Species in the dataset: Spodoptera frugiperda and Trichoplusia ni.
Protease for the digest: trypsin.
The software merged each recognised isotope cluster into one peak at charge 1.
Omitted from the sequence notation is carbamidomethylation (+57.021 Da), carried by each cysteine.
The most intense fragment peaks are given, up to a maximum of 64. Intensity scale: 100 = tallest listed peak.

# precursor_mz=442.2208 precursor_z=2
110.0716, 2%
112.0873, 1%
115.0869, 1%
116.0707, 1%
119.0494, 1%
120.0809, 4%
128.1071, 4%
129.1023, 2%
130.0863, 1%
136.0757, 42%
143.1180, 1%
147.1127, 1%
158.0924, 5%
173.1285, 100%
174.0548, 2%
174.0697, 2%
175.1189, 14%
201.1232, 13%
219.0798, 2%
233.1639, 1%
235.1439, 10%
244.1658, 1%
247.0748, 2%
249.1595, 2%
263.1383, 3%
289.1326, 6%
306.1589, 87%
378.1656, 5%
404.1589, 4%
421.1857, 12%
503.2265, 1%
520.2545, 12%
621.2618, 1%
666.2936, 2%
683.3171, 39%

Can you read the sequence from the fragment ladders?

Precursor neutral mass is 882.427 Da (m/z 442.2208, charge state 2+).

y series read C-terminus first; origin at water plus a proton (19.018):
y1 175.1189: +156.1011 = R
y2 306.1589: +131.0400 = M
y3 421.1857: +115.0268 = D
y4 520.2545: +99.0688 = V
y5 683.3171: +163.0626 = Y
Beyond the last y ion, up to the whole peptide (MH+): 200.12 = possibly L/I + S, or T + V (order not shown)

What the steps support is <200.12>YVDMR; they leave the rest open.

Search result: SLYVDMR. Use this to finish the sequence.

SL weighs 200.116, for the gap of 200.12.
Its calculated mass is 882.427 Da, and the precursor gives 882.427.

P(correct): 99%
What each peak is:
mz,ion
175.1189,y1
306.1589,y2
421.1857,y3
520.2545,y4
683.3171,y5
201.1232,b2
158.0924,y1-NH3
289.1326,y2-NH3
404.1589,y3-NH3
503.2265,y4-NH3
666.2936,y5-NH3
173.1285,a2
219.0798,internal DM-CO
235.1439,internal YV-CO
247.0748,internal DM
263.1383,internal YV
378.1656,internal YVD
112.0873,imm. R-NH3
136.0757,imm. Y